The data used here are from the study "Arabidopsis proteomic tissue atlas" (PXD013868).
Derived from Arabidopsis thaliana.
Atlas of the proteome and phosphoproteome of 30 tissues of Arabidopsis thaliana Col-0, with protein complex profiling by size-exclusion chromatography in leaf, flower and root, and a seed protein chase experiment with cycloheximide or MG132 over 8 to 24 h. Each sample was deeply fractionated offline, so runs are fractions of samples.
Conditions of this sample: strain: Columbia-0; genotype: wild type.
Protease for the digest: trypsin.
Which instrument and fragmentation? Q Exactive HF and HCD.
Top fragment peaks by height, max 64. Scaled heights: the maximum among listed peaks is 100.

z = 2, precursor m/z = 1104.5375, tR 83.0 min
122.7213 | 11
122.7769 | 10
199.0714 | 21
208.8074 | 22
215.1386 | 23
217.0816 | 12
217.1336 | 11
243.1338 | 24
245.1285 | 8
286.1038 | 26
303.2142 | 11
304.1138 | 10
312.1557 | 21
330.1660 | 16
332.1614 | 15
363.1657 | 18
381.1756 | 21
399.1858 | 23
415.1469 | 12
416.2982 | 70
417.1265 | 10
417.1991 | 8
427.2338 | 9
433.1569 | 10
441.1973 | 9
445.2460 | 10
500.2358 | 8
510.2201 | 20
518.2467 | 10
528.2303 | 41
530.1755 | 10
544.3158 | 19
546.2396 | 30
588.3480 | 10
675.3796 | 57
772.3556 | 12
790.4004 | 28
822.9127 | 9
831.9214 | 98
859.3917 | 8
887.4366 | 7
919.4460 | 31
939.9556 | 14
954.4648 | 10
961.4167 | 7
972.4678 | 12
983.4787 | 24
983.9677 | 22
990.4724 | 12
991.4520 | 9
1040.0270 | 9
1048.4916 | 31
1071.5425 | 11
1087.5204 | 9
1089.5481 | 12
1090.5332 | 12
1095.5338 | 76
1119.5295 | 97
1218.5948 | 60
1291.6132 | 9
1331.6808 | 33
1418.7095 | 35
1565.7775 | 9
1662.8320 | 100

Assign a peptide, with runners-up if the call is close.
  ELSSEPFSLVAEEDSGDLRK | 99%

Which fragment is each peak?
199.0714  internal SE-H2O
215.1386  a2
217.0816  internal SE
217.1336  internal PF-CO
243.1338  b2
245.1285  internal PF
286.1038  internal SSE-H2O
303.2142  y2
304.1138  internal SSE
312.1557  b3-H2O
330.1660  b3
332.1614  internal PFS
399.1858  b4-H2O
416.2982  y3
417.1991  b4
445.2460  internal PFSL
518.2467  a5
528.2303  b5-H2O
544.3158  internal PFSLV
546.2396  b5
588.3480  y5
675.3796  y6
772.3556  b7-H2O
790.4004  y7
822.9127  y15-H2O++
831.9214  y15++
859.3917  b8-H2O
887.4366  y16-H2O++
919.4460  y8
939.9556  y17++
972.4678  b9-H2O
983.4787  y18++
990.4724  b9
1040.0270  y19++
1048.4916  y9
1071.5425  b10-H2O
1089.5481  b10
1095.5338  precursor-H2O++
1119.5295  y10
1218.5948  y11
1331.6808  y12
1418.7095  y13
1565.7775  y14
1662.8320  y15

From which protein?
3'(2'),5'-bisphosphate nucleotidase 1 (SAL1, Q42546), residues 60 to 79; it is shared, with other genes numbering 2.

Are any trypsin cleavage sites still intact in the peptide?
1 altogether: after R19.

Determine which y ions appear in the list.
y2, y3, y5, y6, y7, y8, y9, y10, y11, y12, y13, y14, y15, y17, y18 and y19.